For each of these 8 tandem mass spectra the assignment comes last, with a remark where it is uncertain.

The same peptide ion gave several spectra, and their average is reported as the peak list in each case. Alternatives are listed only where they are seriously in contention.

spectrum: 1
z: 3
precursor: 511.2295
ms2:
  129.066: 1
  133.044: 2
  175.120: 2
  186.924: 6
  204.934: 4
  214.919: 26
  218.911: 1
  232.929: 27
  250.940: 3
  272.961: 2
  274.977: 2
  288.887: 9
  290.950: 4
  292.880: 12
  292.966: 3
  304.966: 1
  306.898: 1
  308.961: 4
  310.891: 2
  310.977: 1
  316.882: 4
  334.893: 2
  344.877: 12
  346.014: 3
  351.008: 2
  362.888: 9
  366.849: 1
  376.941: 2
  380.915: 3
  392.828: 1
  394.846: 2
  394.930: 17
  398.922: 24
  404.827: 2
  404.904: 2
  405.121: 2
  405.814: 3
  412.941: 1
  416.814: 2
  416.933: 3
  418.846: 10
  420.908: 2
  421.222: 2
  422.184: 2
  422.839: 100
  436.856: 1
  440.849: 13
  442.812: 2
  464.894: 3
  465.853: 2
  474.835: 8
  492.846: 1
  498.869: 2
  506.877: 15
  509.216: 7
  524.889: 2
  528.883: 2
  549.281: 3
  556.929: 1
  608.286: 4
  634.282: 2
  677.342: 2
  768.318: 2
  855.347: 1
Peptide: RTYQQSC[+57.0215]VSSC[+57.0215]R
Probability: 0.90
Mods: carbamidomethylation on C7 and carbamidomethylation on C11
Protein's organism: Homo sapiens
Explained peaks: 175.120 = y1, 422.184 = y3, 509.216 = y4, 608.286 = y5, 768.318 = y6, 855.347 = y7, 421.222 = b3, 549.281 = b4, 677.342 = b5, 133.044 = C(cam) immonium

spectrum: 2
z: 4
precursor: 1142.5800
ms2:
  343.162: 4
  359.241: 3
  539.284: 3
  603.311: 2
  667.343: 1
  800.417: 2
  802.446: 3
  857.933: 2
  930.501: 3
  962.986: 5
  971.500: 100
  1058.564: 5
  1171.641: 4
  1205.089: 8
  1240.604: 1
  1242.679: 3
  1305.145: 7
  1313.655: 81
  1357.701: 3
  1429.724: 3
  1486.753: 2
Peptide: SNLQQSISDAEQRGENALKDAKNKLNDLEDALQQAKEDLAR
Probability: 0.90
Mods: none
Protein's organism: Homo sapiens
Explained peaks: 359.241 = y3, 603.311 = y5, 802.446 = y7, 930.501 = y8, 1058.564 = y9, 1171.641 = y10, 1242.679 = y11, 1357.701 = y12, 1486.753 = y13, 800.417 = y14 2+, 857.933 = y15 2+, 1313.655 = b24 2+, 1240.604 = b23-H2O 2+, 1305.145 = b24-NH3 2+, 343.162 = LND internal

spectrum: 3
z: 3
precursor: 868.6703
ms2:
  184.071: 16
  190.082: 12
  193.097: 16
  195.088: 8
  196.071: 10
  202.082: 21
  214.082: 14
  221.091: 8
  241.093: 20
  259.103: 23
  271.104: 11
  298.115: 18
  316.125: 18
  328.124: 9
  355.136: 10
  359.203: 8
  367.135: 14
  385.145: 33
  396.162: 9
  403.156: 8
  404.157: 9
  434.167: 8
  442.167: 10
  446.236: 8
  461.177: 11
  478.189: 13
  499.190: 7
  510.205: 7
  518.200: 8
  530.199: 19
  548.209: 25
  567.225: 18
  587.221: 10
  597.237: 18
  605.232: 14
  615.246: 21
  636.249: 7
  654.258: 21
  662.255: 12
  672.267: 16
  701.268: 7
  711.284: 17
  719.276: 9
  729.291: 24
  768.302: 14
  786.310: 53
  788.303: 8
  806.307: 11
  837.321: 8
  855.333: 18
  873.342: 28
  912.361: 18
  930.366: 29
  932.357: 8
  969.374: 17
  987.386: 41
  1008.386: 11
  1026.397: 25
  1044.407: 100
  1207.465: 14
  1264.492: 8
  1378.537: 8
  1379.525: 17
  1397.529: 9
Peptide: GGSGGSYGGGSGSGGGSGGGYGGGSGGGHSGGSGGG
Probability: 0.90
Mods: none
Protein's organism: Homo sapiens
Explained peaks: 190.082 = y3, 478.189 = y7, 615.246 = y8, 672.267 = y9, 729.291 = y10, 786.310 = y11, 873.342 = y12, 930.366 = y13, 987.386 = y14, 1044.407 = y15, 1207.465 = y16, 1264.492 = y17, 1378.537 = y19, 202.082 = b3, 259.103 = b4, 316.125 = b5, 403.156 = b6, 1397.529 = b20, 597.237 = y8-H2O, 654.258 = y9-H2O, 711.284 = y10-H2O, 768.302 = y11-H2O, 855.333 = y12-H2O, 912.361 = y13-H2O, 969.374 = y14-H2O, 1026.397 = y15-H2O, 184.071 = b3-H2O, 241.093 = b4-H2O, 298.115 = b5-H2O, 385.145 = b6-H2O, 548.209 = b7-H2O, 605.232 = b8-H2O, 662.255 = b9-H2O, 719.276 = b10-H2O, 806.307 = b11-H2O, 1379.525 = b20-H2O, 193.097 = YG-CO internal, 195.088 = GH internal, 221.091 = YG internal

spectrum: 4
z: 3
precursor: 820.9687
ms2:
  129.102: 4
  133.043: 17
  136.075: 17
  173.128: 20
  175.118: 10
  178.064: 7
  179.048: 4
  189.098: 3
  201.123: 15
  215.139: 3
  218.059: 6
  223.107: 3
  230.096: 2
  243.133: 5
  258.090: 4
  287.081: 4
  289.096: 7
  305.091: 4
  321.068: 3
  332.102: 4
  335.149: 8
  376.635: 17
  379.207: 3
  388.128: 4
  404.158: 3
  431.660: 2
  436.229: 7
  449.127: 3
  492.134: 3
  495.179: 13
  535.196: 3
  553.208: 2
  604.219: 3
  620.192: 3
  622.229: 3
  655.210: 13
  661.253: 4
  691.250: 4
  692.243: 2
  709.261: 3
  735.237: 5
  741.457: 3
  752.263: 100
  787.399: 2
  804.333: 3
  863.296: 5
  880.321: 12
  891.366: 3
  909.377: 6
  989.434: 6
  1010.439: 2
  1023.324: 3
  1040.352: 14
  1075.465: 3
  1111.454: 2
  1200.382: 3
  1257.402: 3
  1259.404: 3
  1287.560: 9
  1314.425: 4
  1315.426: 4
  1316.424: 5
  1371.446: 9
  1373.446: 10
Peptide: C[+57.0215]GSTFSSLSYGGGC[+57.0215]C[+57.0215]QPC[+57.0215]C[+57.0215]C[+57.0215]R
Probability: 0.99
Mods: carbamidomethylation on C1, carbamidomethylation on C14, carbamidomethylation on C15, carbamidomethylation on C18, carbamidomethylation on C19 and carbamidomethylation on C20
Explained peaks: 175.118 = y1, 335.149 = y2, 495.179 = y3, 655.210 = y4, 752.263 = y5, 376.635 = y5 2+, 880.321 = y6, 1040.352 = y7, 1200.382 = y8, 1257.402 = y9, 1314.425 = y10, 1371.446 = y11, 218.059 = b2, 305.091 = b3, 553.208 = b5, 735.237 = y5-NH3, 863.296 = y6-NH3, 1023.324 = y7-NH3, 287.081 = b3-H2O, 388.128 = b4-H2O, 535.196 = b5-H2O, 622.229 = b6-H2O, 709.261 = b7-H2O, 909.377 = b9-H2O, 133.043 = a1, 173.128 = SL-CO internal, 201.123 = SL internal, 230.096 = PC[+57.0215]-CO internal, 258.090 = PC[+57.0215] internal, 289.096 = C[+57.0215]Q internal, 321.068 = C[+57.0215]C[+57.0215] internal, 332.102 = GGGC[+57.0215] internal, 449.127 = C[+57.0215]C[+57.0215]Q internal, 136.075 = Y immonium, 1315.426 = y10 13C, 1316.424 = y10 13C2

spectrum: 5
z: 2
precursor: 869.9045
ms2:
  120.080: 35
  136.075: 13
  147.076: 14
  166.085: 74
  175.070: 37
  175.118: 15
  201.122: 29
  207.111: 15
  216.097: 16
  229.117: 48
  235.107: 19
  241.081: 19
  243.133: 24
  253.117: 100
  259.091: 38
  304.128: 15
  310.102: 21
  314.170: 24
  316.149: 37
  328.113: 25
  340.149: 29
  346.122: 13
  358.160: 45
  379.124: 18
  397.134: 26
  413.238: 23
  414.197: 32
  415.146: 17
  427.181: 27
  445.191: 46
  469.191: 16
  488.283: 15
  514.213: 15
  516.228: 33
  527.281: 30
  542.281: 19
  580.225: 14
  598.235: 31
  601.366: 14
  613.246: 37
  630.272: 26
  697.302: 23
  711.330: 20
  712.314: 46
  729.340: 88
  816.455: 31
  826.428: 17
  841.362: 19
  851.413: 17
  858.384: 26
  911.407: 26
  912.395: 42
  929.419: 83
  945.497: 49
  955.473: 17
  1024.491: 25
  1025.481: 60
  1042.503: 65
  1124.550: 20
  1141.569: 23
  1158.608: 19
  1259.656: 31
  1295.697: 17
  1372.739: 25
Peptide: SDLEANVEALVEESSF
Probability: 0.99
Mods: none
Protein's organism: Homo sapiens
Explained peaks: 166.085 = y1, 253.117 = y2, 340.149 = y3, 469.191 = y4, 598.235 = y5, 697.302 = y6, 316.149 = b3, 445.191 = b4, 516.228 = b5, 630.272 = b6, 729.340 = b7, 858.384 = b8, 929.419 = b9, 1042.503 = b10, 1141.569 = b11, 235.107 = y2-H2O, 580.225 = y5-H2O, 427.181 = b4-H2O, 613.246 = b6-NH3, 711.330 = b7-H2O, 712.314 = b7-NH3, 841.362 = b8-NH3, 911.407 = b9-H2O, 912.395 = b9-NH3, 1024.491 = b10-H2O, 1025.481 = b10-NH3, 1124.550 = b11-NH3, 175.070 = a2, 201.122 = DL-CO internal, 229.117 = DL internal, 241.081 = EE-H2O internal, 243.133 = LE internal, 259.091 = EE internal, 314.170 = LEA internal, 328.113 = EES-H2O internal, 346.122 = EES internal, 358.160 = DLE internal, 413.238 = VEAL internal, 414.197 = EANV internal, 120.080 = F immonium

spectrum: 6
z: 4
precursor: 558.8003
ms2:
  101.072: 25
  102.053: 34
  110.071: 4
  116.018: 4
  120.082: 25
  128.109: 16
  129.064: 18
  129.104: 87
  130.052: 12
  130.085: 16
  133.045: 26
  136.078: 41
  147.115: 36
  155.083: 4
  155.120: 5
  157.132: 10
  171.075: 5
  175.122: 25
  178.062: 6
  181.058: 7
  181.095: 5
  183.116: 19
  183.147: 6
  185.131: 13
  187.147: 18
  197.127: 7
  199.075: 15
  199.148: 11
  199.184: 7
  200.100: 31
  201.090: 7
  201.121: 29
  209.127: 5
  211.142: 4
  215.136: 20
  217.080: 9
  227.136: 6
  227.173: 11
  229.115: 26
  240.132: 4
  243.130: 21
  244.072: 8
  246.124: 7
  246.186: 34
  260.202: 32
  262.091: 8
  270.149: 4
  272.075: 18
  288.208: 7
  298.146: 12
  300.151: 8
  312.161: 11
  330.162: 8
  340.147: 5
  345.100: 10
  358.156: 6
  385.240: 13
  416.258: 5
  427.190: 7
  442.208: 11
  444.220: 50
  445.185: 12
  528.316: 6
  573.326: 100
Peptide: KSDLEAQVESLKEELLC[+57.0215]LK
Probability: 0.60
Explained peaks: 147.115 = y1, 260.202 = y2, 573.326 = y9 2+, 129.104 = y1-H2O, 130.085 = y1-NH3, 444.220 = y7-NH3 2+, 330.162 = ESL internal, 340.147 = DLE-H2O internal, 358.156 = DLE internal, 101.072 = Q immonium, 102.053 = E immonium, 133.045 = C(cam) immonium

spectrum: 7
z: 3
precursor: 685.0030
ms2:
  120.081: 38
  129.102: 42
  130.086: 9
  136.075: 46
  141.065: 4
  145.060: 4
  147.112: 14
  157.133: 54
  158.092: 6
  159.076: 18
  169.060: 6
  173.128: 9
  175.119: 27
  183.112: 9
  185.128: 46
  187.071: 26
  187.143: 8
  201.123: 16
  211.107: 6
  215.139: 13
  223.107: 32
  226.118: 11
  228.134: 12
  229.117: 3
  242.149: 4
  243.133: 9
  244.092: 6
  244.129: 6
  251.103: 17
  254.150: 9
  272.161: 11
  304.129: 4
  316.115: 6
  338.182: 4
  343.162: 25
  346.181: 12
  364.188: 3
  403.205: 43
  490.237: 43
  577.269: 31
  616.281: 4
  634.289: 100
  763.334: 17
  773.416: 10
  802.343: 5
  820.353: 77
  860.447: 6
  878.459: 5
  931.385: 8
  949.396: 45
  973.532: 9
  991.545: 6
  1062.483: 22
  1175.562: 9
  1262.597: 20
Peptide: EIQTYRSLLEGEGSSGGGGR
Probability: 0.99
Mods: none
Protein's organism: Homo sapiens
Explained peaks: 175.119 = y1, 346.181 = y4, 403.205 = y5, 490.237 = y6, 577.269 = y7, 634.289 = y8, 763.334 = y9, 820.353 = y10, 949.396 = y11, 1062.483 = y12, 1175.562 = y13, 1262.597 = y14, 243.133 = b2, 158.092 = y1-NH3, 616.281 = y8-H2O, 802.343 = y10-H2O, 931.385 = y11-H2O, 215.139 = a2, 145.060 = GS internal, 159.076 = EG-CO internal, 169.060 = EG-H2O internal, 173.128 = SL-CO internal, 183.112 = SL-H2O internal, 187.071 = EG internal, 201.123 = SL internal, 242.149 = IQ internal, 244.092 = GEG internal, 316.115 = EGE internal, 136.075 = Y immonium

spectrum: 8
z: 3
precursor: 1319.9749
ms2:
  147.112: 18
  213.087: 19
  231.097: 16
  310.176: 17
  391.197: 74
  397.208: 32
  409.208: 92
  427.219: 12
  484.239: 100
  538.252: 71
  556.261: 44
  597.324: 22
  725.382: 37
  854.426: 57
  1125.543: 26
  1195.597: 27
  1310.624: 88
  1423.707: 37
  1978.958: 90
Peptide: EQNRKDAEAWFNEKSKELTTEIDNNIEQISSYK
Probability: 0.90
Mods: none
Protein's organism: Homo sapiens
Explained peaks: 147.112 = y1, 310.176 = y2, 397.208 = y3, 484.239 = y4, 597.324 = y5, 725.382 = y6, 854.426 = y7, 1195.597 = y10, 1310.624 = y11, 1423.707 = y12, 1978.958 = y17-H2O, 213.087 = TE-H2O internal, 231.097 = TE internal

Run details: In terms of species, the sample is from Homo sapiens. The experiment used HCD for fragmentation.